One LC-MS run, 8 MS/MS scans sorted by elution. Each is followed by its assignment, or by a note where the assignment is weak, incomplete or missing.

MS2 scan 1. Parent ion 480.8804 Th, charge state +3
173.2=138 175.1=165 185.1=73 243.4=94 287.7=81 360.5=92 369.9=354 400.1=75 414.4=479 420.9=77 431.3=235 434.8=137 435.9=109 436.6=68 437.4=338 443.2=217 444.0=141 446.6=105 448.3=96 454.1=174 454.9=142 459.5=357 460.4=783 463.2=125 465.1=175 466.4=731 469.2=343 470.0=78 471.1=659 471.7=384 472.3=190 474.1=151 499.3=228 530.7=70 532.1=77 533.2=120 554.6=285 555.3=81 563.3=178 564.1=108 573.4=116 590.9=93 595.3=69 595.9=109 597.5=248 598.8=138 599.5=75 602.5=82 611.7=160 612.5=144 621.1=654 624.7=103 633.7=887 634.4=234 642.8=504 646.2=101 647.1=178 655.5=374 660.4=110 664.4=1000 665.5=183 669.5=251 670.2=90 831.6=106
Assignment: [Acetyl]-MASAPMAGDYQTR (25%)
Explained peaks:
173.2=138[?] 175.1=165[y1] 185.1=73[?] 243.4=94[?] 287.7=81[?] 360.5=92[?] 369.9=354[?] 400.1=75[?] 414.4=479[?] 420.9=77[?] 431.3=235[?] 434.8=137[?] 435.9=109[?] 436.6=68[?] 437.4=338[?] 443.2=217[?] 444.0=141[?] 446.6=105[?] 448.3=96[?] 454.1=174[?] 454.9=142[?] 459.5=357[?] 460.4=783[?] 463.2=125[?] 465.1=175[?] 466.4=731[?] 469.2=343[?] 470.0=78[?] 471.1=659[y8^2+] 471.7=384[?] 472.3=190[?] 474.1=151[?] 499.3=228[?] 530.7=70[?] 532.1=77[?] 533.2=120[?] 554.6=285[?] 555.3=81[y10^2+] 563.3=178[?] 564.1=108[?] 573.4=116[?] 590.9=93[?] 595.3=69[?] 595.9=109[?] 597.5=248[?] 598.8=138[y11^2+] 599.5=75[?] 602.5=82[?] 611.7=160[?] 612.5=144[?] 621.1=654[?] 624.7=103[?] 633.7=887[b12^2+] 634.4=234[?] 642.8=504[?] 646.2=101[?] 647.1=178[?] 655.5=374[?] 660.4=110[?] 664.4=1000[?] 665.5=183[?] 669.5=251[?] 670.2=90[?] 831.6=106[?]

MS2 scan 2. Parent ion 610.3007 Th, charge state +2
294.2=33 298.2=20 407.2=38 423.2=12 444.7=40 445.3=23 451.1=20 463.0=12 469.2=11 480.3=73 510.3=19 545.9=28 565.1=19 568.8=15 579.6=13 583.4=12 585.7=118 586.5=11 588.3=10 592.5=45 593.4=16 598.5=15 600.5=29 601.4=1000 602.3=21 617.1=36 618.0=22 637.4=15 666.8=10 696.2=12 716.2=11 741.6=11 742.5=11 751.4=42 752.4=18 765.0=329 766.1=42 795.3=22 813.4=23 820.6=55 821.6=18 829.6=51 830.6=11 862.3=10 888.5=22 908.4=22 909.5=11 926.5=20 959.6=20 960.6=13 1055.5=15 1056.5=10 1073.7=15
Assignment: EMAHNMVLFK (99%)
Error: -1.7 ppm
Matched intensity: 54%
Order not fixed by the main ion series: N5-V7, F9-K10
Explained peaks:
294.2=33[y2] 298.2=20[?] 407.2=38[y3] 423.2=12[?] 444.7=40[y7^2+] 445.3=23[?] 451.1=20[b4-H2O] 463.0=12[?] 469.2=11[?] 480.3=73[y8^2+] 510.3=19[?] 545.9=28[y9^2+] 565.1=19[?] 568.8=15[?] 579.6=13[?] 583.4=12[?] 585.7=118[?] 586.5=11[?] 588.3=10[?] 592.5=45[?] 593.4=16[?] 598.5=15[?] 600.5=29[?] 601.4=1000[p-H2O^2+] 602.3=21[?] 617.1=36[?] 618.0=22[?] 637.4=15[?] 666.8=10[?] 696.2=12[?] 716.2=11[?] 741.6=11[?] 742.5=11[?] 751.4=42[y6] 752.4=18[y6 isotope] 765.0=329[?] 766.1=42[?] 795.3=22[b7-H2O] 813.4=23[b7] 820.6=55[?] 821.6=18[?] 829.6=51[?] 830.6=11[?] 862.3=10[?] 888.5=22[y7] 908.4=22[b8-H2O] 909.5=11[?] 926.5=20[?] 959.6=20[?] 960.6=13[?] 1055.5=15[?] 1056.5=10[?] 1073.7=15[?]

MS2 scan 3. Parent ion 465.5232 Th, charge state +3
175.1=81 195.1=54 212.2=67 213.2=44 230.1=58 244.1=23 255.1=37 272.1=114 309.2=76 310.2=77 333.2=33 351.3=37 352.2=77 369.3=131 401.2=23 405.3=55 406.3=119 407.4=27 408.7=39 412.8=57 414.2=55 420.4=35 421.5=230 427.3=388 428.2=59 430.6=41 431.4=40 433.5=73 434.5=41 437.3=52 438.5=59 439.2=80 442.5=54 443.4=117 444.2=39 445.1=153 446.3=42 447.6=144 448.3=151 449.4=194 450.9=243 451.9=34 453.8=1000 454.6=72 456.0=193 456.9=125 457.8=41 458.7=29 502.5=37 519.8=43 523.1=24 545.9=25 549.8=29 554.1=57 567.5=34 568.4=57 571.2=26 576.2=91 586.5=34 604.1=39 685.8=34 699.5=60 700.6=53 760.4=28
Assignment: unknown

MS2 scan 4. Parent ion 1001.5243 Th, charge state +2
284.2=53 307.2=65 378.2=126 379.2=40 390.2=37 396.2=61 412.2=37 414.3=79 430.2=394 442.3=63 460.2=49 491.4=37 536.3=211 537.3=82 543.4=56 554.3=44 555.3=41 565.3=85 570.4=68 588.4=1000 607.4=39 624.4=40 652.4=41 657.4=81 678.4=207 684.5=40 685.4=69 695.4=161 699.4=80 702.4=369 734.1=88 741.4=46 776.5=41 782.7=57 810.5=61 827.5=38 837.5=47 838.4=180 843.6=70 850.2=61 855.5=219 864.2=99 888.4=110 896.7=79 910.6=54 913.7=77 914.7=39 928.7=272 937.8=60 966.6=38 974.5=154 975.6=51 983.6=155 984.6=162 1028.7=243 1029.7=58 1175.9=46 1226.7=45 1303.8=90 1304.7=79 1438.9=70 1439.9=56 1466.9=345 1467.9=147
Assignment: no reliable match

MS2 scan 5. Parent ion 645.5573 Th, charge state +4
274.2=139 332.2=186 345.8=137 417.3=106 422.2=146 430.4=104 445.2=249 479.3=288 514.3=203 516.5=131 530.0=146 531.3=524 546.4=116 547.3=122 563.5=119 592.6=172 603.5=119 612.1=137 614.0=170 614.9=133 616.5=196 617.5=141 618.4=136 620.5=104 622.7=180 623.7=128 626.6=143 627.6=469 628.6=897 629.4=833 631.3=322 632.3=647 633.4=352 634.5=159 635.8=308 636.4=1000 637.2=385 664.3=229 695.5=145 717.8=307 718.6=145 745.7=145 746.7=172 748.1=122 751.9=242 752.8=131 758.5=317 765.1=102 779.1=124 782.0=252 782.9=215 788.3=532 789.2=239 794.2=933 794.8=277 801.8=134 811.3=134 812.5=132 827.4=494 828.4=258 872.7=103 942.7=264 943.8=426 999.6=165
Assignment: no reliable match

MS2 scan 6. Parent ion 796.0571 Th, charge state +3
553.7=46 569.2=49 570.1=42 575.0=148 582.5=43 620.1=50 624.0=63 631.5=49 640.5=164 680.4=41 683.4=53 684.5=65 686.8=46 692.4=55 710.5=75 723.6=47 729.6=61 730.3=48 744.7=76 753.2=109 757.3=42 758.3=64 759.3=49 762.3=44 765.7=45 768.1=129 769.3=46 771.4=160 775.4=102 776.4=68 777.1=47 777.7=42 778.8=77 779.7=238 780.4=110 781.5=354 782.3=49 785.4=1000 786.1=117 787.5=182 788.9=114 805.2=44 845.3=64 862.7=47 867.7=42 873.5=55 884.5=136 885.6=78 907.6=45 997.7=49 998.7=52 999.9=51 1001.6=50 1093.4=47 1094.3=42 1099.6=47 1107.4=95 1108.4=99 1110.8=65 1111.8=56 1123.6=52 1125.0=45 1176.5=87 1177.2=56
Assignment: unknown

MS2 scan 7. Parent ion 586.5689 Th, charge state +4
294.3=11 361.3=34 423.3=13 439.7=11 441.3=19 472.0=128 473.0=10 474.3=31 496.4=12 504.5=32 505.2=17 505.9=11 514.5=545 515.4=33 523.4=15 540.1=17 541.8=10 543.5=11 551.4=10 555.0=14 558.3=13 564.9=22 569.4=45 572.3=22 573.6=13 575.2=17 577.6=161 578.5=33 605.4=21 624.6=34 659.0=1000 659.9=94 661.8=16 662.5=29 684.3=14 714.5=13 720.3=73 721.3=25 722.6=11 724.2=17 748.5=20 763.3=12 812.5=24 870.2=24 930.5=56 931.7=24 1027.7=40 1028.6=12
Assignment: unidentified

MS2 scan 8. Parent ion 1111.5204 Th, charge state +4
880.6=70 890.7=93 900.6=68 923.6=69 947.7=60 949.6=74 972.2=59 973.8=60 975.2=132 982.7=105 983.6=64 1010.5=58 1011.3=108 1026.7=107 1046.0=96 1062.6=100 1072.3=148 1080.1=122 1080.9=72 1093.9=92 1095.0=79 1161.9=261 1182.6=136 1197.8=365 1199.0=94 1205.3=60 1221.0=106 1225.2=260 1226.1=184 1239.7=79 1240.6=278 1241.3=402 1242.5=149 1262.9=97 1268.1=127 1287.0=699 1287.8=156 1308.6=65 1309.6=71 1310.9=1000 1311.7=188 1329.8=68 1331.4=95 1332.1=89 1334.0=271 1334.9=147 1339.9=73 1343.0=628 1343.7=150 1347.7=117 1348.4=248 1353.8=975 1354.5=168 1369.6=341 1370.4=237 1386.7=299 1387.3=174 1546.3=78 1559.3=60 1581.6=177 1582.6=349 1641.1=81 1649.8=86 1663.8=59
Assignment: C[Carbamidomethyl]GMDAGPGHVVTRNSRSNEVMPLLGTATDENDQLLQWMSR (40%)
Explained peaks:
880.6=70[?] 890.7=93[?] 900.6=68[?] 923.6=69[?] 947.7=60[?] 949.6=74[?] 972.2=59[?] 973.8=60[?] 975.2=132[?] 982.7=105[?] 983.6=64[?] 1010.5=58[?] 1011.3=108[?] 1026.7=107[?] 1046.0=96[y18^2+ or b30-H2O^3+] 1062.6=100[?] 1072.3=148[?] 1080.1=122[?] 1080.9=72[?] 1093.9=92[?] 1095.0=79[?] 1161.9=261[?] 1182.6=136[b12] 1197.8=365[?] 1199.0=94[?] 1205.3=60[?] 1221.0=106[?] 1225.2=260[?] 1226.1=184[?] 1239.7=79[?] 1240.6=278[?] 1241.3=402[?] 1242.5=149[?] 1262.9=97[?] 1268.1=127[?] 1287.0=699[?] 1287.8=156[?] 1308.6=65[?] 1309.6=71[b25-H2O^2+] 1310.9=1000[?] 1311.7=188[?] 1329.8=68[?] 1331.4=95[y23^2+] 1332.1=89[?] 1334.0=271[?] 1334.9=147[?] 1339.9=73[?] 1343.0=628[?] 1343.7=150[?] 1347.7=117[?] 1348.4=248[?] 1353.8=975[?] 1354.5=168[?] 1369.6=341[b26^2+] 1370.4=237[?] 1386.7=299[?] 1387.3=174[?] 1546.3=78[?] 1559.3=60[?] 1581.6=177[?] 1582.6=349[?] 1641.1=81[?] 1649.8=86[?] 1663.8=59[?]

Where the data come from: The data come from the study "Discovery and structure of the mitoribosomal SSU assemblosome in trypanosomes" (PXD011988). This one is from Trypanosoma brucei brucei TREU927. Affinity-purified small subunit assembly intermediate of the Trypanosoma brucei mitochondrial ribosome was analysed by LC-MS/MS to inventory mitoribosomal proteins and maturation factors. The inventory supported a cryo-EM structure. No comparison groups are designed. Sample details: strain: TREU927; material: affinity-purified mitoribosomal small subunit assembly intermediate. Protein digestion was performed with trypsin. Recorded on LTQ Orbitrap Elite. Fragment m/z values are accurate only to about 0.5.